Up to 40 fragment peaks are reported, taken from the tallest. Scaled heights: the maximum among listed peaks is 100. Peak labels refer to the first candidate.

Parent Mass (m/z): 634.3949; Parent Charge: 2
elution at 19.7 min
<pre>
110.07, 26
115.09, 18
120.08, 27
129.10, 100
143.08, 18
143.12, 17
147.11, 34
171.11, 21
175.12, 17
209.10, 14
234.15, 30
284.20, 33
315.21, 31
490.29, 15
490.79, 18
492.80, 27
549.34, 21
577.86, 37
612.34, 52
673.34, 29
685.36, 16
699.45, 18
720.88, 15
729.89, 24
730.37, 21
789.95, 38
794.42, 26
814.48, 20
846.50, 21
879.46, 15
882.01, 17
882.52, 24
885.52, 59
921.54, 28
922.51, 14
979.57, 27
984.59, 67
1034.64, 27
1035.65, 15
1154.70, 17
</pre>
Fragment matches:
m/z 129.10: y1-H2O
m/z 984.59: y9
m/z 885.52: y8
m/z 577.86: y11++
m/z 147.11: y1
m/z 284.20: b3
m/z 234.15: y2
m/z 921.54: b9
m/z 1034.64: b10
m/z 492.80: y9++
m/z 171.11: b2
m/z 549.34: y10++
m/z 814.48: y7
m/z 699.45: y6
m/z 1154.70: y11
m/z 143.12: a2
Interpretation: LGIVADRPVLSK
ID confidence: 99%
PTMs: none | Chemical formula: C57H102N16O16 | Calculated mass: 1266.7660 Da | Precursor mass error: +7.3 ppm | Matched intensity: 51% | Bond coverage: 9 of 11 | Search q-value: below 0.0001 | Measured neutral mass: 1266.775 Da

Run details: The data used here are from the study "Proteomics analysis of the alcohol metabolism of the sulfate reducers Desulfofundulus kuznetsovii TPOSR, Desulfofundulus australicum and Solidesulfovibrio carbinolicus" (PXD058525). Recorded for this sample: material: cells; genotype: wild type; treatment: electron donor: ethanol; dose: 20 mM; medium: sulfate basal medium with cobalt and vitamin B12; time: mid-exponential phase. Enzyme used for proteolysis: trypsin. MS instrument: Orbitrap Exploris 480 | fragmentation: HCD.